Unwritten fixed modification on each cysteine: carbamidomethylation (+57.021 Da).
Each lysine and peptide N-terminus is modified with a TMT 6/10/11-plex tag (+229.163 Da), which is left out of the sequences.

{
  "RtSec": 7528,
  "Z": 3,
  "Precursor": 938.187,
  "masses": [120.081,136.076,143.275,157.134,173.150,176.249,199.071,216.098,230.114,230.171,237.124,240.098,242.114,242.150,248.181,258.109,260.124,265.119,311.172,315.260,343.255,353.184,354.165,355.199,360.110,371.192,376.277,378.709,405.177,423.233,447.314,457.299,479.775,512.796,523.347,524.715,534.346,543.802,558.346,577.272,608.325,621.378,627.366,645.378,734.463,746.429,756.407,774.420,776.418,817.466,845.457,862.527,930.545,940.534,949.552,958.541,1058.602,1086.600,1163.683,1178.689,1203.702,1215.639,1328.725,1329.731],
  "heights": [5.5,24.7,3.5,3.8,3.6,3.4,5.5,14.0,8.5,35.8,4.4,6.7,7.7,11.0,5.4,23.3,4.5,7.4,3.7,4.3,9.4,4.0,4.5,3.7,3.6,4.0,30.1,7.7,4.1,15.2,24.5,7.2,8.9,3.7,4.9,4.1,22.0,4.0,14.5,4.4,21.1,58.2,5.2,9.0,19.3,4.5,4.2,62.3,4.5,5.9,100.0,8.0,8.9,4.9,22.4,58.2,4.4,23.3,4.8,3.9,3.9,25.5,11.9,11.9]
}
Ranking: {"LNTSEALQELYTGTISQISSAK": "99%"}
Modifications: only the fixed ones | Calculated mass: 2811.5271 Da | Bonds covered: 18 of 21 | From protein: Microtubule-actin cross-linking factor 1, isoforms 1/2/3/4 (Macf1, Q9QXZ0) | Position in protein: 2018-2039 | Measured neutral mass: 2811.539 Da
Marked peaks: 845.457 is b6 | 774.420 is b5 | 621.378 is y4 | 958.541 is b7 | 230.171 is whole tag | 376.277 is y1 | 1215.639 is b9 | 136.076 is imm Y | 447.314 is y2 | 1086.600 is b8 | 258.109 is int QE | 949.552 is y7 | 534.346 is y3 | 734.463 is y5 | 558.346 is b3 | 216.098 is int NT | 1329.731 is b10 M+1 | 1328.725 is b10 | 242.150 is int LQ | 343.255 is b1 | 645.378 is b4 | 930.545 is a7 | 230.114 is int QE-CO | 862.527 is y6 | 242.114 is int TGT-H2O | 265.119 is int YT | 457.299 is b2 | 240.098 is int QE-H2O | 817.466 is a6 | 627.366 is b4-H2O | 940.534 is b7-H2O | 1163.683 is y9 | 260.124 is int TGT | 746.429 is a5 | 1058.602 is a8 | 237.124 is int YT-CO | 315.260 is a1 | 756.407 is b5-H2O | 371.192 is int LQE | 353.184 is int LQE-H2O

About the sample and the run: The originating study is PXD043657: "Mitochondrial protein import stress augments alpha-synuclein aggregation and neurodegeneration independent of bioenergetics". The biological material was derived from Mus musculus. The protease used was trypsin. Data acquired on Orbitrap Fusion Lumos.